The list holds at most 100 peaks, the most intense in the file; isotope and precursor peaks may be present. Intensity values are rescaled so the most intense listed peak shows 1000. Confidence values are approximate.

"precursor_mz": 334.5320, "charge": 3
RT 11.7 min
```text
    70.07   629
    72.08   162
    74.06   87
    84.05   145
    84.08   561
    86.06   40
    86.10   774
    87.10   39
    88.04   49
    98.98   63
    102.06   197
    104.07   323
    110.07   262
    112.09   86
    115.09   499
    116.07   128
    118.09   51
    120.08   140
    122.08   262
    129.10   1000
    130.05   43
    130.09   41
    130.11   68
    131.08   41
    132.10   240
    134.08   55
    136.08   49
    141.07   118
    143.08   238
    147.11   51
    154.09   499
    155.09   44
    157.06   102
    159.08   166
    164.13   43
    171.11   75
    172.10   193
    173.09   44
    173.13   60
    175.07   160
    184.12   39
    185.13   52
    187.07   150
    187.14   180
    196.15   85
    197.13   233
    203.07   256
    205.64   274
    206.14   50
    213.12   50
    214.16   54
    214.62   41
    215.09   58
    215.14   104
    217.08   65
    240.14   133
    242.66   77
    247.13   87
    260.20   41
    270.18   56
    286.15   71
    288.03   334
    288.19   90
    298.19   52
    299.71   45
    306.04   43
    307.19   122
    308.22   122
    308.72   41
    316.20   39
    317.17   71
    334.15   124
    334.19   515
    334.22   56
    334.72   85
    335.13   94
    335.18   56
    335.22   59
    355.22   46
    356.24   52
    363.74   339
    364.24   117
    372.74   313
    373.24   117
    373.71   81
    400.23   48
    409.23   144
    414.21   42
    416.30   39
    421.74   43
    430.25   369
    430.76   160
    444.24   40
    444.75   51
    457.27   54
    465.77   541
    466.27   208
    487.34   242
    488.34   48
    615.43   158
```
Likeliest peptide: AADEKARKL
Estimated probability: 99%
Close rivals: nothing close
Mods: none
Monoisotopic mass: 1000.5665 Da
Bonds covered: 8 of 8
Observed mass: 1000.574 Da
Order not fixed by the main ion series: none
Annotated peaks:
132.10  y1
260.20  y2
416.30  y3
487.34  y4
615.43  y5
308.22  y5++
372.74  y6++
430.25  y7++
465.77  y8++
143.08  b2
299.71  y5-NH3++
363.74  y6-H2O++
421.74  y7-NH3++
115.09  a2
356.24  int(KAR)
84.05  E-H2O immonium
84.08  K-NH3 immonium
86.10  L/I immonium
88.04  D immonium
102.06  E immonium
112.09  R-NH3 immonium
87.10  L/I immonium isotope
308.72  y5++ isotope
364.24  y6-H2O++ isotope
373.24  y6++ isotope
430.76  y7++ isotope
466.27  y8++ isotope
488.34  y4 isotope

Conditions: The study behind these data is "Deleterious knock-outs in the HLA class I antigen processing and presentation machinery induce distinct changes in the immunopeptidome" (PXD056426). Sample source (organism): Homo sapiens. HLA-I complexes immunoprecipitated with cross-linked W6/32 antibody from 10^8 cells, C18 desalting, iRT spike-in; Easy-nLC 1200 with 450 mm C18 column, 120 min gradient, Q Exactive HF-X, DDA Top20 and DIA. Experimental condition: strain: HAP1; material: cultured cells; extract: HLA class I immunopeptides (W6/32 immunoprecipitation). These are peptides measured without any protease digest. Frag. method: HCD.